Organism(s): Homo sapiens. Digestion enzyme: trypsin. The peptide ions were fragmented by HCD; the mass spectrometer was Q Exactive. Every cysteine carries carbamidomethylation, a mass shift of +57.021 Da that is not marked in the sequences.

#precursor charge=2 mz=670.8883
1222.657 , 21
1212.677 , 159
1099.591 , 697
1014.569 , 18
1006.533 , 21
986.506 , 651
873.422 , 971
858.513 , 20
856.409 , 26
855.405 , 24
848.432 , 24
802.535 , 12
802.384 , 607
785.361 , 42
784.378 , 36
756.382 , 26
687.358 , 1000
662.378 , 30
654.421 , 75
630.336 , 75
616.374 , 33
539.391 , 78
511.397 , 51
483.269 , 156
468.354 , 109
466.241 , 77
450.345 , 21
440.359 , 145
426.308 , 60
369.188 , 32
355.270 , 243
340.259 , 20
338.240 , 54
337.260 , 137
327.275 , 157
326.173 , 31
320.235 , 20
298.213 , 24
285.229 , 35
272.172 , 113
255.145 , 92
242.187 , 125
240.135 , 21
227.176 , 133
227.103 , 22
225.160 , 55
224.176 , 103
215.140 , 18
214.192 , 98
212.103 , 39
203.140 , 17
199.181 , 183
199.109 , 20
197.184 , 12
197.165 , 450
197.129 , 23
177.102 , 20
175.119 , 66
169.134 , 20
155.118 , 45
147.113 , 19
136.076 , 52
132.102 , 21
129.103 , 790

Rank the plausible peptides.
1. KIIIAN[+0.9840]GFPNPR, probability 0.99

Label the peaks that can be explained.
y1 175.119; internal II-CO 199.181; internal PN 212.103; a2 214.192; b2-H2O 224.176; b2-NH3 225.160; internal II 227.176; b2 242.187; y2-NH3 255.145; y2 272.172; internal IIA 298.213; a3 327.275; b3-H2O 337.260; internal III 340.259; b3 355.270; y3-NH3 369.188; a4 440.359; b4-H2O 450.345; y4-NH3 466.241; b4 468.354; y4 483.269; a5 511.397; b5 539.391; y5 630.336; b6 654.421; precursor-NH3++ 662.378; y6 687.358; y7-NH3 785.361; y7 802.384; b8 858.513; y8 873.422; y9 986.506; y10 1099.591; y11 1212.677

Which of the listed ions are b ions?
b2, b3, b4, b5, b6 and b8.